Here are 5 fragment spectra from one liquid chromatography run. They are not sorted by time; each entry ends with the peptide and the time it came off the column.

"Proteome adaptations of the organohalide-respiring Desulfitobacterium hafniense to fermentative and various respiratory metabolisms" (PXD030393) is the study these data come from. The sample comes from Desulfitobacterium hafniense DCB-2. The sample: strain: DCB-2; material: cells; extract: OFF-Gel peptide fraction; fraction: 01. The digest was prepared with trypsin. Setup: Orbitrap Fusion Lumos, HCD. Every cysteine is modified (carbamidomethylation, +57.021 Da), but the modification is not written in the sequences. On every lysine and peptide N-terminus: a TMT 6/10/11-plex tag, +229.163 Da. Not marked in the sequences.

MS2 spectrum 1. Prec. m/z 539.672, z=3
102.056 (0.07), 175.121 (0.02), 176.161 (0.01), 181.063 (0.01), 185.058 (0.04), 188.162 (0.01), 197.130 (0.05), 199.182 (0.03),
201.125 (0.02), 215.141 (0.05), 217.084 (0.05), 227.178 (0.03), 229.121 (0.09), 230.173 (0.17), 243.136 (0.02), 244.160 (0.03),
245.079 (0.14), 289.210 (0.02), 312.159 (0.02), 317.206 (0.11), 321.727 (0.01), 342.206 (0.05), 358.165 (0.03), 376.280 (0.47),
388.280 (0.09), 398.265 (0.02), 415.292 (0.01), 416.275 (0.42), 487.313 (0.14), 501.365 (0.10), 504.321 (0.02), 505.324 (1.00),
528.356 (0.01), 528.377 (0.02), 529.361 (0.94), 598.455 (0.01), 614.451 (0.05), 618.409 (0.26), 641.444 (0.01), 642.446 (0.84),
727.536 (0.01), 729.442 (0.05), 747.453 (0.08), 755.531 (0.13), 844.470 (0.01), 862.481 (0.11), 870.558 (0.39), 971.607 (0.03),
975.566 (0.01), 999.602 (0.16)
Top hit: SVILLDEIEK
Confidence in the match: 99%
Assignments: immonium E = 102.06, int. IL-CO = 199.18, int. LD-CO = 201.13, int. EI-CO = 215.14, int. DE-CO = 217.08, int. IL = 227.18, int. LD = 229.12, intact tag = 230.17, int. EI = 243.14, y2-H2O++ = 244.16, int. DE = 245.08, a1 = 289.21, b1 = 317.21, int. LLD = 342.21, int. LDE = 358.17, y1 = 376.28, a2 = 388.28, b2-H2O = 398.27, b2 = 416.28, y2-H2O = 487.31, a3 = 501.37, y2 = 505.32, b3 = 529.36, a4 = 614.45, y3 = 618.41, b4 = 642.45, a5 = 727.54, y4-H2O = 729.44, y4 = 747.45, b5 = 755.53, y5-H2O = 844.47, y5 = 862.48, b6 = 870.56, a7 = 971.61, y6 = 975.57, b7 = 999.60
RT: 105.5 min

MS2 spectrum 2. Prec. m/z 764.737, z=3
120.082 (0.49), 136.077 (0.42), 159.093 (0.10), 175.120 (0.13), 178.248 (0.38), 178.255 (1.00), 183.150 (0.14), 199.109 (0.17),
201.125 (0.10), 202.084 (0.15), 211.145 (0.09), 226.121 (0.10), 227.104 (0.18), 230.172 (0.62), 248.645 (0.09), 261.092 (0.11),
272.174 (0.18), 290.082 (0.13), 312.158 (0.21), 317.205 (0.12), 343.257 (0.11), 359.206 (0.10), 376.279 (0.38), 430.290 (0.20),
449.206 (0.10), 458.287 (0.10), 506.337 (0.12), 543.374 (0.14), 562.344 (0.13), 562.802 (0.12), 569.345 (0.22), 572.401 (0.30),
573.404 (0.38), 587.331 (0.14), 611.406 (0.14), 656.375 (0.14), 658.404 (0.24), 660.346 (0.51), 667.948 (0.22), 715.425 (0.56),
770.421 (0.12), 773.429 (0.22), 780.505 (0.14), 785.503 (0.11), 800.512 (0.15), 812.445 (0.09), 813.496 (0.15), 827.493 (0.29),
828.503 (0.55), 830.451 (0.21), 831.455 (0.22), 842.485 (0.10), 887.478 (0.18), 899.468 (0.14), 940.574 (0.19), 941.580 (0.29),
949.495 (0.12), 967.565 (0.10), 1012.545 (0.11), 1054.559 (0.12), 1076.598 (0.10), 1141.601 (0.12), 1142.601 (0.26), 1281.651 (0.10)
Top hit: SILDGIYCELENSPLSPR
Confidence in the match: 99%
Assignments: immonium Y = 136.08, y1 = 175.12, intact tag = 230.17, y2 = 272.17, b1 = 317.21, y3 = 359.21, b2 = 430.29, int. DGIY = 449.21, b3 = 543.37, y5 = 569.35, y6 = 656.38, b4 = 658.40, b5 = 715.43, y7 = 770.42, a6 = 800.51, b6 = 828.50, y8 = 899.47, y9 = 1012.55, y10 = 1141.60
RT: 124.3 min

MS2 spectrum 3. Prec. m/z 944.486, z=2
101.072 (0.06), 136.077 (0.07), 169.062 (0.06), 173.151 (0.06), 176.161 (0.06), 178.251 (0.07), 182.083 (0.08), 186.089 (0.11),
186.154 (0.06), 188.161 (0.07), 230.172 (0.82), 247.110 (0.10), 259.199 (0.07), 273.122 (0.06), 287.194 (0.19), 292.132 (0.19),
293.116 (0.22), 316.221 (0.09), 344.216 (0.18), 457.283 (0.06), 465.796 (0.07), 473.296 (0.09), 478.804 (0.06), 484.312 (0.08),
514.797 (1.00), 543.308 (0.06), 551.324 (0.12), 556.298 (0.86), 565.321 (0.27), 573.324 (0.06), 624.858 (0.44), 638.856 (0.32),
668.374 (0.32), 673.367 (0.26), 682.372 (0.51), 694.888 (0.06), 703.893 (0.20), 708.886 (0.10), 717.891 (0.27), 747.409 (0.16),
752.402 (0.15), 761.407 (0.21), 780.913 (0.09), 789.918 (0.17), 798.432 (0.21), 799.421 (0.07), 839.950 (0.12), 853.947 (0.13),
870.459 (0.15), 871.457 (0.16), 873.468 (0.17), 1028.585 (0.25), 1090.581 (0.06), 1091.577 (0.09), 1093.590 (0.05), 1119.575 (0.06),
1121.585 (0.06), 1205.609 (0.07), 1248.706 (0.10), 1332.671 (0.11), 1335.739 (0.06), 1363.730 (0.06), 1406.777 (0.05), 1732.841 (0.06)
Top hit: GGPDKDTFSASGQY
Confidence in the match: 99%
Assignments: immonium Q = 101.07, immonium Y = 136.08, y1 = 182.08, int. GQ = 186.09, intact tag = 230.17, a1 = 259.20, int. SGQ = 273.12, b1 = 287.19, y2-H2O = 292.13, y2-NH3 = 293.12, a2 = 316.22, b2 = 344.22, int. DK = 473.30, b4 = 556.30, b7++ = 565.32, b8++ = 638.86, b9-H2O++ = 673.37, b9++ = 682.37, b10-H2O++ = 708.89, b10++ = 717.89, b11-H2O++ = 752.40, b11++ = 761.41, b12-H2O++ = 780.91, b12++ = 789.92, b13++ = 853.95, b6 = 1028.59, y10 = 1332.67, a9 = 1335.74, b9 = 1363.73
RT: 73.0 min

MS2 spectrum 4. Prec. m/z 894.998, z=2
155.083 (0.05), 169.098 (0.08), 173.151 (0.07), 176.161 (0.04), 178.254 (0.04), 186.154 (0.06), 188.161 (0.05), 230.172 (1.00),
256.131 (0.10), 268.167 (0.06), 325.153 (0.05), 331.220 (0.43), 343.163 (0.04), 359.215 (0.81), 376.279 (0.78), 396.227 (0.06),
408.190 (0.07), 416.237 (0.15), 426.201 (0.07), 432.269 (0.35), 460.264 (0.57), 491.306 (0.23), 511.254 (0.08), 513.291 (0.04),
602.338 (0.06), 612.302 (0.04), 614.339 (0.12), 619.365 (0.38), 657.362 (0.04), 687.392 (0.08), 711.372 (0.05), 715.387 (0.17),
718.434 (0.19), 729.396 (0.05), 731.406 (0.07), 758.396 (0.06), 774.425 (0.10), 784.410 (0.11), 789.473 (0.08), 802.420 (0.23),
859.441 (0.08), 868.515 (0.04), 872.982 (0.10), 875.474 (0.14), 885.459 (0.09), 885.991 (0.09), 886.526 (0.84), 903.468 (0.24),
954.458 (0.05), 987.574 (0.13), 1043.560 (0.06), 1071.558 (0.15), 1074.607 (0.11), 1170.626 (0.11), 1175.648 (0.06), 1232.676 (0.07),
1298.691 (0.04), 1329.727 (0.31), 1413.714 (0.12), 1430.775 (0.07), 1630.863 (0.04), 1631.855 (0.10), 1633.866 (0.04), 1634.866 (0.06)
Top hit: ETPGTSTPAVQDK
Confidence in the match: 99%
Assignments: int. PG = 155.08, int. PA = 169.10, intact tag = 230.17, int. TPG = 256.13, int. PAV = 268.17, a1 = 331.22, int. VQD = 343.16, b1 = 359.22, y1 = 376.28, int. PAVQ = 396.23, a2 = 432.27, b2 = 460.26, y2 = 491.31, int. PAVQD = 511.25, y3-NH3 = 602.34, b4 = 614.34, y3 = 619.37, a5 = 687.39, b5 = 715.39, y4 = 718.43, a6 = 774.43, b6-H2O = 784.41, y5 = 789.47, b6 = 802.42, y6-H2O = 868.52, a7 = 875.47, b7-H2O = 885.46, parent-H2O++ = 885.99, y6 = 886.53, b7 = 903.47, y7 = 987.57, a9 = 1043.56, b9 = 1071.56, y8 = 1074.61, b10 = 1170.63, y9 = 1175.65, y10 = 1232.68, b11 = 1298.69, y11 = 1329.73, b12 = 1413.71, y12 = 1430.78
RT: 63.2 min

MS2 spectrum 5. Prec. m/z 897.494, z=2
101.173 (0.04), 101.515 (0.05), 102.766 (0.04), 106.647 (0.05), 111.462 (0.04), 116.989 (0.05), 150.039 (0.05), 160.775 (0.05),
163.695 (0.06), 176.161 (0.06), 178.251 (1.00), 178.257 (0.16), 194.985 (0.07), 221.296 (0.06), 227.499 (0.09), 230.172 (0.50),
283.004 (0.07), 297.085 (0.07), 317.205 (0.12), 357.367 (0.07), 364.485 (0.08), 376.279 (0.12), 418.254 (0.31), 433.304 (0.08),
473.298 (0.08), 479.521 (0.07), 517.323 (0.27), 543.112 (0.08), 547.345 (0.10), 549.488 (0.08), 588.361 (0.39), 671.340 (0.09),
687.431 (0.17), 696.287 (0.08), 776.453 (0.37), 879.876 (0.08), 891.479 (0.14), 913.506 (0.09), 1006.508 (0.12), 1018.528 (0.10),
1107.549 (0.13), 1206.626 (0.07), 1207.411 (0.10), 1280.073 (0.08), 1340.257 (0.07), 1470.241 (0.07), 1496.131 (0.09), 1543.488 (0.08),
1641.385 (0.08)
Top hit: STVAVTDDGTANGK
Confidence in the match: 99%
Assignments: intact tag = 230.17, b1 = 317.21, y1 = 376.28, b2 = 418.25, y2 = 433.30, b3 = 517.32, y3 = 547.35, b4 = 588.36, b5 = 687.43, y6 = 776.45, y7 = 891.48, y8 = 1006.51, b8 = 1018.53, y9 = 1107.55, y10 = 1206.63
RT: 63.0 min